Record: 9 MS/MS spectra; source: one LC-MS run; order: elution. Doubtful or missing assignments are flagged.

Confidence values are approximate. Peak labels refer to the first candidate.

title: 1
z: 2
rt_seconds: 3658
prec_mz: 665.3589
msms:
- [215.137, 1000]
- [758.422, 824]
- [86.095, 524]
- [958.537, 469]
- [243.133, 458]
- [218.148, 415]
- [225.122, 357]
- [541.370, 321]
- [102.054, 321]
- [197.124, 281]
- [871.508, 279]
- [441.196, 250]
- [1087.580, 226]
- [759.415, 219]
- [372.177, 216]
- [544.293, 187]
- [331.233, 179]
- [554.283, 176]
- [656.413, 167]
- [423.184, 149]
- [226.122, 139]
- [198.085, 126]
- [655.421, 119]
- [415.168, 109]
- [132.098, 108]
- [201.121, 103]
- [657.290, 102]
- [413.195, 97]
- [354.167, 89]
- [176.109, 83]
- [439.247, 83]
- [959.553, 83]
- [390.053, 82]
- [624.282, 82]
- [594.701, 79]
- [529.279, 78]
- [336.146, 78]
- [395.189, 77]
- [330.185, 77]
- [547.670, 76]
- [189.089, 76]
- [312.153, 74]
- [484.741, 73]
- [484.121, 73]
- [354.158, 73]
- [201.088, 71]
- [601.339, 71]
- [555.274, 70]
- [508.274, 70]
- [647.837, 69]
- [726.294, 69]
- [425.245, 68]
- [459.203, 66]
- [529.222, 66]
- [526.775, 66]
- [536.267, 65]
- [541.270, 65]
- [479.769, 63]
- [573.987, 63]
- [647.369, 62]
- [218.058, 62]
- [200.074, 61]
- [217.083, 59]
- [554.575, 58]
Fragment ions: 218.148: y2 +AK, 331.233: y3 +I, 541.370: y5 +PI, 758.422: y7 +CN, 871.508: y8 +I, 958.537: y9 +S, 479.769: y9++, 1087.580: y10 +E, 544.293: y10++, 243.133: b2 +EL, 372.177: b3 +E, 459.203: b4 +S, 201.121: y2-NH3, 225.122: b2-H2O, 354.167: b3-H2O, 441.196: b4-H2O, 554.283: b5-H2O, 657.290: b6-H2O, 102.054: a1, 215.137: a2, 217.083: internal ES, 218.058: internal CN, 86.095: imm. L/I
Best hit: ELESICNPIIAK
ID confidence: 0.99
PTMs: none
Elemental formula: C58H100N14O19S
Calculated monoisotopic mass: 1328.7010 Da
Cleavages seen: 7 of 11
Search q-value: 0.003
Order not shown by the fragments: E1-L2, C6-N7, P8-I9, A11-K12

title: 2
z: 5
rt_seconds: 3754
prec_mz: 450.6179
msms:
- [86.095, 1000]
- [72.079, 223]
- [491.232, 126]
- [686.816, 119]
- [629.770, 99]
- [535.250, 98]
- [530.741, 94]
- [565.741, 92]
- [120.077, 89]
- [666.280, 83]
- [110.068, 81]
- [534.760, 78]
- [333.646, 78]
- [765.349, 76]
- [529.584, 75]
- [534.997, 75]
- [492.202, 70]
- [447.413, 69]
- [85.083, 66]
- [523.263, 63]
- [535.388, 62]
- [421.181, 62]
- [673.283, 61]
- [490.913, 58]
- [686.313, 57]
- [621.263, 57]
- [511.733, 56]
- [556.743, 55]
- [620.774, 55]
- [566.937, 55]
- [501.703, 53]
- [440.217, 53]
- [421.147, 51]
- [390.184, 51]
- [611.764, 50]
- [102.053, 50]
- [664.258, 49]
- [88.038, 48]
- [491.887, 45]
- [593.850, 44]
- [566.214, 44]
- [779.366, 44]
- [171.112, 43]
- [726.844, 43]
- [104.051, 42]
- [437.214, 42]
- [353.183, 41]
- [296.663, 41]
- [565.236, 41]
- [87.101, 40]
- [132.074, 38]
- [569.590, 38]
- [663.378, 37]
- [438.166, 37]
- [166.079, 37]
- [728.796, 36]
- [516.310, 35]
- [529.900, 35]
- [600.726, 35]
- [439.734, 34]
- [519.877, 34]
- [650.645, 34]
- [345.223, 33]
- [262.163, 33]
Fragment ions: 516.310: y5, 663.378: y6 +F, 629.770: y11++, 686.313: y12++ +L, 650.645: y17+++, 171.112: b2 +LG, 437.214: b4 +EH, 779.366: b7 +NID, 390.184: b7++, 620.774: y11-H2O++, 621.263: y11-NH3++, 726.844: y13-H2O++, 72.079: imm. V, 86.095: imm. L/I, 88.038: imm. D, 102.053: imm. E, 110.068: imm. H, 120.077: imm. F
Best hit: LGEHNIDVLEGNEQFINAAK + a potassium ion in place of a proton (+37.956 Da) (site open)
ID confidence: 0.40
Alternatives: other (confidence 0.60)

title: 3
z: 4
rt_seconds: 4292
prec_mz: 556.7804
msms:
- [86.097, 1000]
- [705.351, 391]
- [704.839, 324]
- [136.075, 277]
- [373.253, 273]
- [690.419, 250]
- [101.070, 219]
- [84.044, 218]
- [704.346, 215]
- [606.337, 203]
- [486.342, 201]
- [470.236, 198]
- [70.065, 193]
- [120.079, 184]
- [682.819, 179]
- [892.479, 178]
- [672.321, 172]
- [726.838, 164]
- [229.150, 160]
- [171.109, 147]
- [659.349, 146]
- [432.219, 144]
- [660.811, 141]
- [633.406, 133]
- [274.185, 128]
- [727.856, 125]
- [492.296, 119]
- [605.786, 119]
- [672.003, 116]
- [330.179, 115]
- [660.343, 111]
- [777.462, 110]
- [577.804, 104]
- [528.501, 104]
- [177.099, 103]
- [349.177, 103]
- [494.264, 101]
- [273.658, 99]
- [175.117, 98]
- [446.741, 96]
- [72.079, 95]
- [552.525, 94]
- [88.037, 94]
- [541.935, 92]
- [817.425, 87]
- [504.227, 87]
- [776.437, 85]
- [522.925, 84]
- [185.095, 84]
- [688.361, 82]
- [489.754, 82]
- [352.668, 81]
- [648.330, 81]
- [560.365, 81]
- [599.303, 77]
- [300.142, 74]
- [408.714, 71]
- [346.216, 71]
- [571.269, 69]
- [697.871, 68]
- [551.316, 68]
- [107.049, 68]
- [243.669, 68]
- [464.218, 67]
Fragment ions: 175.117: y1 +R, 432.219: y3 +QE, 659.349: y6 +GGL, 330.179: y6++, 605.786: y11++, 704.839: y13++ +PT, 688.361: b7, 552.525: parent-NH3++++, 70.065: imm. P, 72.079: imm. V, 84.044: imm. E-H2O, 86.097: imm. L/I, 101.070: imm. Q, 136.075: imm. Y
Best hit: IPSAVGYQPTLATDLGGLQER + a calcium ion in place of two protons (+37.947 Da) (site open)
ID confidence: 0.40
Alternatives: other (confidence 0.60)

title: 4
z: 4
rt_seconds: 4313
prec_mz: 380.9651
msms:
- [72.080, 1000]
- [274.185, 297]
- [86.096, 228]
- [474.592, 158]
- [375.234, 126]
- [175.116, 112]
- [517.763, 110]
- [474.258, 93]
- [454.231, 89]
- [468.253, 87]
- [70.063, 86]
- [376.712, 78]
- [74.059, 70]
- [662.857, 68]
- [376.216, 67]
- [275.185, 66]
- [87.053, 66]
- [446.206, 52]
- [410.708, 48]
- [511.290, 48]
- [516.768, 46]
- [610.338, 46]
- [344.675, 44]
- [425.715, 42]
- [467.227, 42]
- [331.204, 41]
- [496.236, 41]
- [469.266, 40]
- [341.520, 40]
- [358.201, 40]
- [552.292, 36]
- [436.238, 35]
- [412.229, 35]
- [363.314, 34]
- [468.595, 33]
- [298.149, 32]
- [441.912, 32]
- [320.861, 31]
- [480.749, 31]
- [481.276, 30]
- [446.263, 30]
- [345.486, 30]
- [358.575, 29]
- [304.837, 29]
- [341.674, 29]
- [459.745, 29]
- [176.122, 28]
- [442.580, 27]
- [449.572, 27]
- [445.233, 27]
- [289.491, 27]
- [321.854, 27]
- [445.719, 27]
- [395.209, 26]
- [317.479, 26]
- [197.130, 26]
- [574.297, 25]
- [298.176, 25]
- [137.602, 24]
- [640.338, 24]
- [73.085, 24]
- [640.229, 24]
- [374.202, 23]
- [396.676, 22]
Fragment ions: nothing assigned
Best hit: no peptide assigned

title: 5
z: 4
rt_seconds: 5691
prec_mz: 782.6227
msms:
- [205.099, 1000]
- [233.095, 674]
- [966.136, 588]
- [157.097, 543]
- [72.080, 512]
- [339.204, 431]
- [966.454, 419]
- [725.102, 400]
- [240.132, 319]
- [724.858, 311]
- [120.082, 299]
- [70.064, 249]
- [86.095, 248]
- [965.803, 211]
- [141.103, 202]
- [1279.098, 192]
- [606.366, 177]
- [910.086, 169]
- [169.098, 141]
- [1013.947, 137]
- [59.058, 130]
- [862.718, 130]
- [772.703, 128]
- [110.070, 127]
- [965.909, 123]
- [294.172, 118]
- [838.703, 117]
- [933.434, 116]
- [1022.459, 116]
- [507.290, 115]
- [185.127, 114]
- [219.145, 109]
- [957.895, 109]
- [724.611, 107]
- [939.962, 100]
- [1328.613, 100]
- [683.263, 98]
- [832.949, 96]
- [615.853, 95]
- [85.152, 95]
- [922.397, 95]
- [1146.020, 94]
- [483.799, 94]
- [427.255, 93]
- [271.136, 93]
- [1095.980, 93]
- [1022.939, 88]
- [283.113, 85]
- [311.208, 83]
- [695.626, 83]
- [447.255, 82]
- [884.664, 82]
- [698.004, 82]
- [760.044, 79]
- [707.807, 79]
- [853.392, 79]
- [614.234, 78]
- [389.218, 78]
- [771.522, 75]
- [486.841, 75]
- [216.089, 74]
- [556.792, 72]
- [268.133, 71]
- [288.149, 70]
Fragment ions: nothing assigned
Best hit: unassigned

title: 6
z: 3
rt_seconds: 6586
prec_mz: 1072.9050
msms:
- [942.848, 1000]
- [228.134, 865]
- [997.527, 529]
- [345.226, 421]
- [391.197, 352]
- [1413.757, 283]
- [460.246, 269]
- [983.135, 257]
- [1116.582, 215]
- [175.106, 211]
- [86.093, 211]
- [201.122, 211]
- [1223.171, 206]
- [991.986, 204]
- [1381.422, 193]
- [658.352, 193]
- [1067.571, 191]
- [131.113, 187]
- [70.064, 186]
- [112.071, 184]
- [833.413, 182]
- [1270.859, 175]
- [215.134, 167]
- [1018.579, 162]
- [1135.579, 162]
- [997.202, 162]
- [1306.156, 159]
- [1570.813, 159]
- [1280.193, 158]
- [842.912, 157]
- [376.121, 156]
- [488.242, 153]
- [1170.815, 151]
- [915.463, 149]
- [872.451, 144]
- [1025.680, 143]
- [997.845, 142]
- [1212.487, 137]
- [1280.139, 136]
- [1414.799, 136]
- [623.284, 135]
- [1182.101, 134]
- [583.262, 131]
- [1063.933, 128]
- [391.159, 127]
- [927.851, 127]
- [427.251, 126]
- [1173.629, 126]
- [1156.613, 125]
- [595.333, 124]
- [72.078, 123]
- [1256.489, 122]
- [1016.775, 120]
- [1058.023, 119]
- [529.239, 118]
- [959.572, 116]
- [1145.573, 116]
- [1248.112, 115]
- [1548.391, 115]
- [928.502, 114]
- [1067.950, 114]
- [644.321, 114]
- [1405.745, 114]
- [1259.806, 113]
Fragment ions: nothing assigned
Best hit: unidentified

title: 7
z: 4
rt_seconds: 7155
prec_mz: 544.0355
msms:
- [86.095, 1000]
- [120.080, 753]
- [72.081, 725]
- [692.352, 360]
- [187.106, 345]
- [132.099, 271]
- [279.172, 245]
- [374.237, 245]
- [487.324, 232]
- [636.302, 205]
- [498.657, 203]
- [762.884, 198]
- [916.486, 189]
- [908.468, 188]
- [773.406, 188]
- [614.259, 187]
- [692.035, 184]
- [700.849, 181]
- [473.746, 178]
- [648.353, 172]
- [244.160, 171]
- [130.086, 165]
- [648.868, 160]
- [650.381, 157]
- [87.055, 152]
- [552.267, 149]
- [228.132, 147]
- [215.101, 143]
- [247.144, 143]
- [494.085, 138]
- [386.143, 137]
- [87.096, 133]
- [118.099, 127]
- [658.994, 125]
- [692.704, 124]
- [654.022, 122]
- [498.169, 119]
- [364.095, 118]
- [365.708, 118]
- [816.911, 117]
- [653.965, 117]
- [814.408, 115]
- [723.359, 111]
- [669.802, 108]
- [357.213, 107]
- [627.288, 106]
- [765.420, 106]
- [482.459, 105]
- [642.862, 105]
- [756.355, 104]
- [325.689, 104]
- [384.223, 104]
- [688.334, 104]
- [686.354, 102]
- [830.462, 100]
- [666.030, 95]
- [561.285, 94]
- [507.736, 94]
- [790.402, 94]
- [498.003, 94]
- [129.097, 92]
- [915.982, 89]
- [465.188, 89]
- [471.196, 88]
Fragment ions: 374.237: y3 +NIK, 487.324: y4 +L, 650.381: y5 +Y, 915.982: y16++, 215.101: b2 +VD, 130.086: y1-NH3, 357.213: y3-NH3, 187.106: a2, 72.081: imm. V, 86.095: imm. L/I, 87.055: imm. N, 120.080: imm. F, 916.486: y16++ 13C
Best hit: VDQATLFDLILAANYLNIK, carrying a calcium ion in place of two protons (+37.947 Da) at an undetermined site
ID confidence: 0.40
Alternatives: other (confidence 0.60)

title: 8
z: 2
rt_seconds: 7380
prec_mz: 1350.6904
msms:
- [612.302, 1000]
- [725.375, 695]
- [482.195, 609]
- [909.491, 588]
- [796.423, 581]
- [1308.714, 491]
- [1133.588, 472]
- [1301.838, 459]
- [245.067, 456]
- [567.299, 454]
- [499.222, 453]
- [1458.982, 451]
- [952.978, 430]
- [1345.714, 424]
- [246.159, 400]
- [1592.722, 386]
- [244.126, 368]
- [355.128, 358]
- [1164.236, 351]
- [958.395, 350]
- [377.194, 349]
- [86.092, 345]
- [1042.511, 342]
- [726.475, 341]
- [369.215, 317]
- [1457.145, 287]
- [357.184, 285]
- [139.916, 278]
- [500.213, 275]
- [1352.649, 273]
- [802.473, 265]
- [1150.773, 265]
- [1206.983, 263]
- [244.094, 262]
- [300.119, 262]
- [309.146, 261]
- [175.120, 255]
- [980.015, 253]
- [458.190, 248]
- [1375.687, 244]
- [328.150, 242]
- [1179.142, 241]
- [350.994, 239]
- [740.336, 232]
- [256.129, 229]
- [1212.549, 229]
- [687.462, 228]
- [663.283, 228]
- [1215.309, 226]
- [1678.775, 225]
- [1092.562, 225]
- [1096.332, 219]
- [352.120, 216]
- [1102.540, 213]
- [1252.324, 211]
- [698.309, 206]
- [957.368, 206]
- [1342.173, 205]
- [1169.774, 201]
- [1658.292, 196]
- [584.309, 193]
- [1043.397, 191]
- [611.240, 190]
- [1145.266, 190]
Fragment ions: 175.120: y1 +R, 246.159: y2 +A, 687.462: y6, 802.473: y7 +D, 1133.588: y10 +SED, 1375.687: y12 +EL, 1678.775: y15 +GMD, 952.978: y17++ +IL, 256.129: b2 +(+27.99)-NL, 499.222: b4 +QD, 612.302: b5 +I, 725.375: b6 +I, 796.423: b7 +A, 909.491: b8 +I, 1092.562: y20-H2O++, 482.195: b4-NH3, 584.309: a5, 1342.173: parent-NH3++
Best hit: (+27.99)-NLQDIIAILGMDELSEDDKLTVAR
ID confidence: 0.90
PTMs: formylation on the N-terminus
Elemental formula: C115H194N30O42S
Calculated monoisotopic mass: 2699.3688 Da
Cleavages seen: 13 of 23
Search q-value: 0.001
Order not shown by the fragments: N1-L2, Q3-D4, G10-D12, E13-L14, S15-D17, K19-V22

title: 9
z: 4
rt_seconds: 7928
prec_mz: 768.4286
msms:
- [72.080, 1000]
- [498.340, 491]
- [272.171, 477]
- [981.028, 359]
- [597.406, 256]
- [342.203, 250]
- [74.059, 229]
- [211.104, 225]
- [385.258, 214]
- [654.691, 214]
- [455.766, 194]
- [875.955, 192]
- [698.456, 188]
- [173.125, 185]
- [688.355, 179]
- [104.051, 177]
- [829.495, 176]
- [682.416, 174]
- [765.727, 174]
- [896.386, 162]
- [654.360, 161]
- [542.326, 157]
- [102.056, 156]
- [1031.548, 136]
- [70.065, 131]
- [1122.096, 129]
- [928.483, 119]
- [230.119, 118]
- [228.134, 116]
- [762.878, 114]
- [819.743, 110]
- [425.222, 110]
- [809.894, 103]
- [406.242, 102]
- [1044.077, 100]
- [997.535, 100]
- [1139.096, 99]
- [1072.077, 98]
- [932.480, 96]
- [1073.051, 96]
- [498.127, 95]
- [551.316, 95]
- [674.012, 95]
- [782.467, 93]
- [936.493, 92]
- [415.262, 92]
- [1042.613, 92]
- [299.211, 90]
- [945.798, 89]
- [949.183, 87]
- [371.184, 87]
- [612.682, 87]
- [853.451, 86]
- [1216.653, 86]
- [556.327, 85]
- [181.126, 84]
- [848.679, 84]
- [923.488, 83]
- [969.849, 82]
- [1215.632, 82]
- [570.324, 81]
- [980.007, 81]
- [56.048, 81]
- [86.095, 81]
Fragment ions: 272.171: y2 +PR, 385.258: y3 +I, 498.340: y4 +L, 597.406: y5 +V, 299.211: y5++, 698.456: y6 +T, 829.495: y7 +M, 1042.613: y10 +GGV, 875.955: y17++, 981.028: y19++ +PL, 1031.548: y20++ +T, 228.134: b2 +VQ, 682.416: b6, 406.242: y7-H2O++, 923.488: y18-H2O++, 1072.077: y21-H2O++, 211.104: b2-NH3, 551.316: b5-H2O, 342.203: internal DLL, 70.065: imm. P, 72.080: imm. V, 74.059: imm. T, 86.095: imm. L/I, 104.051: imm. M
Best hit: VQDLLLLDVTPLSQGLETAGGVMTVLIPR with a sodium ion in place of a proton (+21.982 Da) (unlocalised)
ID confidence: 0.40
Alternatives: other (confidence 0.60)

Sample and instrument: The specimen is from Morus alba. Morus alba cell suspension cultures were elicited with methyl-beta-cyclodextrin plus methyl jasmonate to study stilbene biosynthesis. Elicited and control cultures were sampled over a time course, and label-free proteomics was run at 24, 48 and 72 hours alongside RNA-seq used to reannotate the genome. Recorded for this sample: material: suspension culture cells; extract: total protein, phenol extraction, tryptic digest; time: 72 h. Peptides were produced with trypsin as the protease. MS2 spectra: CID, acquired on 6550 iFunnel Q-TOF LC/MS.